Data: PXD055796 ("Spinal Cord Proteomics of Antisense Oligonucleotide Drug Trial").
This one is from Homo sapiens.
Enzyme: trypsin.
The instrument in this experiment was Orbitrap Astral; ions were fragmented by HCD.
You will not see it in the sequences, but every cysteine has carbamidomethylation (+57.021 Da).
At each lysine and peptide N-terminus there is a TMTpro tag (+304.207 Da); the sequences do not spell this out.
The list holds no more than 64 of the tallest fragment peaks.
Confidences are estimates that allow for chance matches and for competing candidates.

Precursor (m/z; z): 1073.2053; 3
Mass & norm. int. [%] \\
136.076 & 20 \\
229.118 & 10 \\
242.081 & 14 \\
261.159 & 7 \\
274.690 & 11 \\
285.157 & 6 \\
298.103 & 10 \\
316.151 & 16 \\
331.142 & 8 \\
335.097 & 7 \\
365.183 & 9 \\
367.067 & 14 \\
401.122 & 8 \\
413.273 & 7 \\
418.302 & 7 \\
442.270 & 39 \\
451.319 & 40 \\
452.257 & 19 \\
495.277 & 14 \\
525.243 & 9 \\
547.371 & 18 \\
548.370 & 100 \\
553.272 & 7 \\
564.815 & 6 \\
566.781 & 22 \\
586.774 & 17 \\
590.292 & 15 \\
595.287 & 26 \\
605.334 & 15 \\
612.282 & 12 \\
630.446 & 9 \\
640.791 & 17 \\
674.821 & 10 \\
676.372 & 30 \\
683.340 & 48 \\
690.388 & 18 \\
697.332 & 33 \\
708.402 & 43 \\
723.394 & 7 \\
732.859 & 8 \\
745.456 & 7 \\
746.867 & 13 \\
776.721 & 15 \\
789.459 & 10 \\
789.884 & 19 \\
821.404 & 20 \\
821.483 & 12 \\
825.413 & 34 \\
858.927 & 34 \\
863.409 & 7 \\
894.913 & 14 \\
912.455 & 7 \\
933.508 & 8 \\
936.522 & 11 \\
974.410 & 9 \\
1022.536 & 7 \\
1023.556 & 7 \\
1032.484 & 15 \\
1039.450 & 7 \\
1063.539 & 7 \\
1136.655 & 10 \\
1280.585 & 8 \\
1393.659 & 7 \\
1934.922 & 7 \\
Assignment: HYALNCCGLAGGVEQFISDICPK - very strong
Elemental formula: C128[13C]14H223N33[15N]4O41S3 | Calculated mass: 3216.6015 Da | Precursor error: -2.3 ppm | Cleavages seen: 18 of 22 | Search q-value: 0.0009 | Measured neutral mass: 3216.594 Da
Matched peaks:
- immonium Y, 136.076
- internal-VE, 229.118
- internal-FI, 261.159
- y2 2+, 274.690
- internal-AGGV, 285.157
- internal-ISD, 316.151
- internal-CGL, 331.142
- b1, 442.270
- y1, 451.319
- b5 2+, 452.257
- y2, 548.370
- b2, 605.334
- b7 2+, 612.282
- b8 2+, 640.791
- b3, 676.372
- y3-H2O, 690.388
- b9 2+, 697.332
- y3, 708.402
- b10 2+, 732.859
- b4, 789.459
- b12 2+, 789.884
- y4, 821.483
- b14-H2O 2+, 894.913
- y5, 936.522
- y6, 1023.556
- b16-H2O 2+, 1032.484
- b6, 1063.539
- b8, 1280.585
- b9, 1393.659
- b15, 1934.922